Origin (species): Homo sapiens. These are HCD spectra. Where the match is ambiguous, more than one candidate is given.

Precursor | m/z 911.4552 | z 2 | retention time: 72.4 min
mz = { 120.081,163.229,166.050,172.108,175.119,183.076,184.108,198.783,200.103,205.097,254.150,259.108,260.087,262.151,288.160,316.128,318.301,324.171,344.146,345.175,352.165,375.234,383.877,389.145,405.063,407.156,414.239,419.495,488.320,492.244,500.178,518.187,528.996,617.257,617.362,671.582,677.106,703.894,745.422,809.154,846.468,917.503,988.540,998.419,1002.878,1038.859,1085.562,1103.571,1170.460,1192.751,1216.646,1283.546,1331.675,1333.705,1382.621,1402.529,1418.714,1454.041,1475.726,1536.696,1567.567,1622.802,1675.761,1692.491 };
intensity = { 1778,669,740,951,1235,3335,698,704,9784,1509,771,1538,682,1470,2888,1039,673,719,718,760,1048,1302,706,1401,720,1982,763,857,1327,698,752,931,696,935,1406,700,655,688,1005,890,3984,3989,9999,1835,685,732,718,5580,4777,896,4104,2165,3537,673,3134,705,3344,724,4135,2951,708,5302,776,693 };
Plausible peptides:
1. AQFGSDLDAATQQ[+0.9840]LLSR (very high, 98%)
Modified residues: deamidation on Q13; Monoisotopic mass: 1820.8905 Da; Protein: ATP synthase F(1) complex subunit alpha, mitochondrial (ATP5F1A, P25705); Protein positions: 447-463
Labelled peaks: 988.540 = y9; 200.103 = b2; 1103.571 = y10; 1622.802 = y15; 1475.726 = y14; 1216.646 = y11; 917.503 = y8; 846.468 = y7; 1331.675 = y12; 1418.714 = y13; 183.076 = b2-17; 407.156 = int FGSD; 120.081 = F immonium; 205.097 = int FG; 262.151 = y2; 617.362 = y5; 488.320 = y4; 375.234 = y3; 175.119 = y1; 745.422 = y6; 172.108 = a2; 344.146 = int DLD; 1085.562 = y10-18; 260.087 = int GSD